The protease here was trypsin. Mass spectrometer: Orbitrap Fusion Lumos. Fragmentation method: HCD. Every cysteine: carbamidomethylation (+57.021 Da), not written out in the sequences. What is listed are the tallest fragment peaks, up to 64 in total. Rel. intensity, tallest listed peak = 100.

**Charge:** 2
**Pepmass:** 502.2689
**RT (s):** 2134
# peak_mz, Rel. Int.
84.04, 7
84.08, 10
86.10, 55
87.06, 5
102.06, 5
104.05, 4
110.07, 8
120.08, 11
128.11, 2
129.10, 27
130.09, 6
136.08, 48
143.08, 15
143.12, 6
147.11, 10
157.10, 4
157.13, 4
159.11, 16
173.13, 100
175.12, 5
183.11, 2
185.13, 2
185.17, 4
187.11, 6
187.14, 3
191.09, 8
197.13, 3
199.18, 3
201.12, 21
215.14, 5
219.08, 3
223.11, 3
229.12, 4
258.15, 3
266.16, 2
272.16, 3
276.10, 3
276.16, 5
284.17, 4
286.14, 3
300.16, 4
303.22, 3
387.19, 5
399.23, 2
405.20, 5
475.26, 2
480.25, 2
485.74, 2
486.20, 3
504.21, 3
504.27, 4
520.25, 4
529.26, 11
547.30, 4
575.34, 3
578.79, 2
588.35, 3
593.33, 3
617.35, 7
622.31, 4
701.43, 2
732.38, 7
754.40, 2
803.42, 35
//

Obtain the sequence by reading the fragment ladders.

Precursor (2+) at m/z 502.2689: neutral mass 1002.523 Da.

Start at 19.018 (water plus a proton) and follow the y series from the C-terminus:
y1 147.11: +128.09 = K
y2 276.16: +129.05 = E
y3 405.20: +129.04 = E
y4 504.27: +99.07 = V
y5 617.35: +113.08 = L/I
y6 732.38: +115.03 = D
y7 803.42: +71.04 = A
Gap between the last y ion and the whole peptide (MH+): 200.11 = tentatively L/I + S, or T + V, order unknown

Reading the b ions from the N-terminus, with a proton (1.007) as the start:
b2 201.12: +200.11 = tentatively L/I + S, or T + V, order unknown
b3 272.16: +71.04 = A
b4 387.19: +115.03 = D

Sequence with mass gaps: <200.11>ADLVEEK. L = Leu or Ile.

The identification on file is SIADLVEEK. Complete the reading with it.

SI weighs 200.116, for the gap of 200.11.
Whole peptide: calculated 1002.523 Da, measured 1002.523.

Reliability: confident, 99%
Assigned peaks:
- imm(E-H2O), 84.04
- imm(K-NH3), 84.08
- imm(L/I), 86.10
- imm(E), 102.06
- y1-H2O, 129.10
- y1-NH3, 130.09
- y1, 147.11
- int. IA-CO, 157.13
- a2, 173.13
- b2-H2O, 183.11
- int. IA, 185.13
- b2, 201.12
- int. DL, 229.12
- y2-H2O, 258.15
- b3, 272.16
- y2, 276.16
- int. IAD, 300.16
- b4, 387.19
- int. ADLV, 399.23
- y3, 405.20
- y4, 504.27
- y5, 617.35
- y6, 732.38
- y7, 803.42